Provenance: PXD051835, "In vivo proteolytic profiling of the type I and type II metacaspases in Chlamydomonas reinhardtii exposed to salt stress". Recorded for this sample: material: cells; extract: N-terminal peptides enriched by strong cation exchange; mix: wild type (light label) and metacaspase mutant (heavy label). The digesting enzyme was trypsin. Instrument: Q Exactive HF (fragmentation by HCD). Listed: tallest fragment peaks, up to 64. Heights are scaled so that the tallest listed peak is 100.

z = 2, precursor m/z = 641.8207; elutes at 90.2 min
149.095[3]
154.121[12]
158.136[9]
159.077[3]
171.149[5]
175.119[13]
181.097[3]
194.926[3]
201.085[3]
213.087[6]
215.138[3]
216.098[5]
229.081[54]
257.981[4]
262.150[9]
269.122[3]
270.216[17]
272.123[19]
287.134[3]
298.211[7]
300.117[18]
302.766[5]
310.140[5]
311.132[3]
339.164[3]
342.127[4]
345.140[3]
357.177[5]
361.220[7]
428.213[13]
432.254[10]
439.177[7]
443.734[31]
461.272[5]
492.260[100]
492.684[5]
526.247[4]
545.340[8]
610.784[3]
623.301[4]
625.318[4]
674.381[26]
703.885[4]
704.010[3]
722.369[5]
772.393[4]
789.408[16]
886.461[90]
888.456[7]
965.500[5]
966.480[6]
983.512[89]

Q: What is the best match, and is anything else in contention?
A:
1) (ac)-ADAPPDELAVSR 0.99

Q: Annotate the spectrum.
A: 175.119 (y1+) | 201.085 (a2+) | 213.087 (PD internal) | 229.081 (b2+) | 262.150 (y2+) | 272.123 (a3+) | 300.117 (b3+) | 310.140 (PPD internal) | 342.127 (PDE internal) | 361.220 (y3+) | 432.254 (y4+) | 443.734 (y8++) | 492.260 (y9++) | 526.247 (PDELA internal) | 545.340 (y5+) | 623.301 (PPDELA internal) | 625.318 (PDELAV internal) | 674.381 (y6+) | 789.408 (y7+) | 886.461 (y8+) | 965.500 (y9-H2O+) | 966.480 (y9-NH3+) | 983.512 (y9+)

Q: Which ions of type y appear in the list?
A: y1, y2, y3, y4, y5, y6, y7, y8 and y9.

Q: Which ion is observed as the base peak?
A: The peak at m/z 492.260 belongs to y9++, i.e. the last 9 residues (PPDELAVSR), charge 2+.

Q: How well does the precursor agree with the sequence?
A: theoretical_mz=641.8173; error=+5.3 ppm.